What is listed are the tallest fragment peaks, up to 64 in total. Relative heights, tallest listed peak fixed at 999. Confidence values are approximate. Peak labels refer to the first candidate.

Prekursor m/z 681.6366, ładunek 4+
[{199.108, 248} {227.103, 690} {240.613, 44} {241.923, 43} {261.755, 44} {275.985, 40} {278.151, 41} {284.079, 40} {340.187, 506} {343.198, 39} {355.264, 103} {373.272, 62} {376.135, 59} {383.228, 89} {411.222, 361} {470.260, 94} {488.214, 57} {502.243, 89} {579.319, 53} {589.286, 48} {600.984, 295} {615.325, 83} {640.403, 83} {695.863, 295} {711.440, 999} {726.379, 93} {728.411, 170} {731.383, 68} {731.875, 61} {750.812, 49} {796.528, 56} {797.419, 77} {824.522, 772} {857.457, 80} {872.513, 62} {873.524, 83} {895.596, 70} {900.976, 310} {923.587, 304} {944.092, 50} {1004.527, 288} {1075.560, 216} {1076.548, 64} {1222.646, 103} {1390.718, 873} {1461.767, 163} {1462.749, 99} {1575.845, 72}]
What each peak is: 278.151: y2, 502.243: y4, 615.325: y5, 728.411: y6, 857.457: y7, 1004.527: y8, 1075.560: y9, 1222.646: y10, 1390.718: y12, 695.863: y12²⁺, 1461.767: y13, 731.383: y13²⁺, 900.976: y16²⁺, 600.984: y16³⁺, 355.264: b3, 640.403: b6, 711.440: b7, 824.522: b8, 923.587: b9, 796.528: a8, 895.596: a9, 199.108: internal-PE-CO, 227.103: internal-PE, 340.187: internal-PEI, 411.222: internal-PEIA
Call: KIIVGEAIVPEIAPAFAFELLSHMK - confident, 99%
Mods: none
Monoisotopic mass: 2722.5132 Da
Explained intensity: 84%
Bonds covered: 15 of 24
Organism: Paracoccus denitrificans
Stretches of unproven order: K1-I3, V4-E6, P10-I12, P14-A15, S22-H23, M24-K25

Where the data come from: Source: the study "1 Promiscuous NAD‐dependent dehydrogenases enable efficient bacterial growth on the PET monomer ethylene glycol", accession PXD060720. Sampled organism(s): Paracoccus denitrificans SD1. Experimental condition: material: cells. The protein sample was treated with trypsin for digestion. The peptide ions were fragmented by HCD; the mass spectrometer was Orbitrap Exploris 480.